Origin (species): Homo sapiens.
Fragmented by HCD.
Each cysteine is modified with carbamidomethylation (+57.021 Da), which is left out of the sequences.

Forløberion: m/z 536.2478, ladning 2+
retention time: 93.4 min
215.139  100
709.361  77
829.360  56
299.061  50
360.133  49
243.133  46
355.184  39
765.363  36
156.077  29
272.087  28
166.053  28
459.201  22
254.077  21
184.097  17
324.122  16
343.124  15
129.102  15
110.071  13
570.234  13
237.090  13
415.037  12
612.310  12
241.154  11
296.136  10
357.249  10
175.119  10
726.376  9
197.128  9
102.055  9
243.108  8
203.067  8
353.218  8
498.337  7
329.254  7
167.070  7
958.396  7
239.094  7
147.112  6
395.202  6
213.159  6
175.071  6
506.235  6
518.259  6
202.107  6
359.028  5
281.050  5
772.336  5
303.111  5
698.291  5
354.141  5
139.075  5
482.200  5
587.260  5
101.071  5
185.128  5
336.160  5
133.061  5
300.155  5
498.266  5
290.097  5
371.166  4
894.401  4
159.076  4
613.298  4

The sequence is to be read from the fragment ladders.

For precursor m/z 536.2478 and charge 2+: neutral mass 1070.481 Da.

y series, C-terminal residue first, counted from water plus a proton (19.018):
y1 156.077: +137.059 = H
y2 303.111: +147.034 = M(+15.99)
y3 360.133: +57.022 = G
y4 459.201: +99.068 = V
y5 587.260: +128.059 = Q
y7 772.336: +185.076 = a gap that could be A + N, or G + Q
y8 829.360: +57.024 = G
y9 958.396: +129.036 = E
Remaining mass between the last y ion and MH+: 113.09 = L/I

Reading from the N-terminal end, the b series starts at a proton (1.007):
b2 243.133: +242.126 = a gap that could be E + L/I, or K + N
b3 300.155: +57.022 = G
b ion 613.298: +313.143 = a stretch that the mass alone does not identify

What the steps support is LEG(185.076 Da)QVGM(ox)H; they leave the rest open. Any L could be I.

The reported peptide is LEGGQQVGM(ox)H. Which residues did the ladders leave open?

GQ accounts for the 185.076 gap (calc. 185.080).
Total: 1070.481 Da calculated, 1070.481 Da from the precursor.

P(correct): 99%
Fragment ions: 101.071 is Imm-Q, 102.055 is Imm-E, 110.071 is Imm-H, 156.077 is y1, 215.139 is a2, 243.108 is int. GGQ, 243.133 is b2, 296.136 is y3-CH4SO, 300.155 is b3, 303.111 is y2, 360.133 is y3, 371.166 is int. GGQQ, 395.202 is y4-CH4SO, 459.201 is y4, 570.234 is y5-NH3, 587.260 is y5, 613.298 is b6, 698.291 is y6-NH3, 765.363 is y8-CH4SO, 772.336 is y7, 829.360 is y8, 894.401 is y9-CH4SO, 958.396 is y9